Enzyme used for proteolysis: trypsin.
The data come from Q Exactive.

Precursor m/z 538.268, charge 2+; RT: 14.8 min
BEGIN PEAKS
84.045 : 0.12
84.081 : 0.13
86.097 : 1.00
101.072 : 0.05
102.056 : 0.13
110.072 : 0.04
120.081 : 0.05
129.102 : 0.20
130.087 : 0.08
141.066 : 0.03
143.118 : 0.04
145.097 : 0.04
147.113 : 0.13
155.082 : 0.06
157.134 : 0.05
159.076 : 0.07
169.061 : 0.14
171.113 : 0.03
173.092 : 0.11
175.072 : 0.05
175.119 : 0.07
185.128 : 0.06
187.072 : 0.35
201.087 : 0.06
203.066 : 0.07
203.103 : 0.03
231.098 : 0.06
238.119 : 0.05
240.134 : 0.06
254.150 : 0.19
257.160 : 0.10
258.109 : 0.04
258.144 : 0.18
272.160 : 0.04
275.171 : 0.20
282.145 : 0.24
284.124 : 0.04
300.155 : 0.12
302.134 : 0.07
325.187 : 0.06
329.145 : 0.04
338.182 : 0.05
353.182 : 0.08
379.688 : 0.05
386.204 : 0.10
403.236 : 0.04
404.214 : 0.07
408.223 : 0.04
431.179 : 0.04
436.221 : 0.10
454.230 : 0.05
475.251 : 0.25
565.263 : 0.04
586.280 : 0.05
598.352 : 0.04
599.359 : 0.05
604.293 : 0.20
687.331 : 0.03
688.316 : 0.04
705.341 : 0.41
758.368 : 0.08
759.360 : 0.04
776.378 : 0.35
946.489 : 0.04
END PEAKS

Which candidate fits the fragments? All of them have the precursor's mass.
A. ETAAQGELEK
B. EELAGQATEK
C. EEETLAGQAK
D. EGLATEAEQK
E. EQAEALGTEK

Option D. Matching the b and y ions to the spectrum gives 4 for A, 2 for B, 3 for C, 10 for D and 4 for E.

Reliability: confident
Peak annotations:
147.11,y1
275.17,y2
404.21,y3
475.25,y4
604.29,y5
705.34,y6
776.38,y7
946.49,y9
187.07,b2
300.16,b3
129.10,y1-H2O
130.09,y1-NH3
257.16,y2-H2O
258.14,y2-NH3
386.20,y3-H2O
586.28,y5-H2O
687.33,y6-H2O
688.32,y6-NH3
758.37,y7-H2O
379.69,y7-H2O 2+
169.06,b2-H2O
282.15,b3-H2O
353.18,b4-H2O
454.23,b5-H2O
102.06,a1
159.08,a2
272.16,a3
143.12,int(GL-CO)
145.10,int(AT-CO)
155.08,int(AT-H2O)
157.13,int(LA-CO)
171.11,int(GL)
173.09,int(AT)
185.13,int(LA)
201.09,int(EA)
203.10,int(TE-CO)
231.10,int(TE)
258.11,int(EQ)
284.12,int(ATE-H2O)
302.13,int(ATE)
329.15,int(AEQ)
431.18,int(TEAE)
84.05,immonium E-H2O
84.08,immonium K-NH3
86.10,immonium L/I
101.07,immonium Q